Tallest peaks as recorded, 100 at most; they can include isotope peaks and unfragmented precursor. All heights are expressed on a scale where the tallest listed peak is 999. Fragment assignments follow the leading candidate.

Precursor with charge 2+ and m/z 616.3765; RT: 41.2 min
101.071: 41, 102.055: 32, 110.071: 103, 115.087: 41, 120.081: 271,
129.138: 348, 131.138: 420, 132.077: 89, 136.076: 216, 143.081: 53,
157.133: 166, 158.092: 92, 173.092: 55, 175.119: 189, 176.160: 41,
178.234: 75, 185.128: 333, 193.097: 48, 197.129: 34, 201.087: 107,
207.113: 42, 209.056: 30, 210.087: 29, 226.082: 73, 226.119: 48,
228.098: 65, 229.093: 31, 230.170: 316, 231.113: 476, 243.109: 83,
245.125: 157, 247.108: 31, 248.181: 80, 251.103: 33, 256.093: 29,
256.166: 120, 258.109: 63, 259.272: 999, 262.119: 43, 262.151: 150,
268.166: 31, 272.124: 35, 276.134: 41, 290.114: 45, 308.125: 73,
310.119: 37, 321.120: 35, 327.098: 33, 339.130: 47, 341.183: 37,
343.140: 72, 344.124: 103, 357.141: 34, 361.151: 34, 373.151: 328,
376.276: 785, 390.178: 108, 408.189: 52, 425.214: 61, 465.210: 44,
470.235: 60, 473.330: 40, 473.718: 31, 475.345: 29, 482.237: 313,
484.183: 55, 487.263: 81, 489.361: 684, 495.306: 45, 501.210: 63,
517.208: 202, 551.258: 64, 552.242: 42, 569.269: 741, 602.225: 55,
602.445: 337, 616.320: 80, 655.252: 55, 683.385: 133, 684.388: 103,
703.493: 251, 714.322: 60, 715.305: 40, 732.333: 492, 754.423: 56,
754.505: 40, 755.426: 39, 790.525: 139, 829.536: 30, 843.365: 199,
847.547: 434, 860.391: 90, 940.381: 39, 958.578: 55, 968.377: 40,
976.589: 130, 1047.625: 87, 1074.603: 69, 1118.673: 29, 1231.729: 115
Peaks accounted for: imm. E at 102.055, tag reporter at 129.138, tag reporter at 131.138, a2 at 157.133, b2 at 185.128, whole tag at 230.170, b3 at 256.166, internal AEG at 258.109, internal AAE at 272.124, y1 at 376.276, y2 at 489.361, y3 at 602.445, y4 at 703.493, y5 at 790.525, y6-H2O at 829.536, y6 at 847.547, y7-H2O at 958.578, y7 at 976.589, y8 at 1047.625, y9 at 1118.673
Proposed peptide: IAAEGSTLIK(+229.16), 99%
Matched intensity: 36%; Backbone bonds with an ion: 9 of 9; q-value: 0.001; Taxon: Bacillus subtilis; Measured neutral mass: 1230.738 Da; Stretches of unproven order: none

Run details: The material is from Bacillus subtilis PY79. Recorded for this sample: strain: PY79; material: mature spores; extract: high pH reversed-phase peptide fraction; fraction: 2. Cleaved with trypsin. MS/MS acquired on Orbitrap Fusion.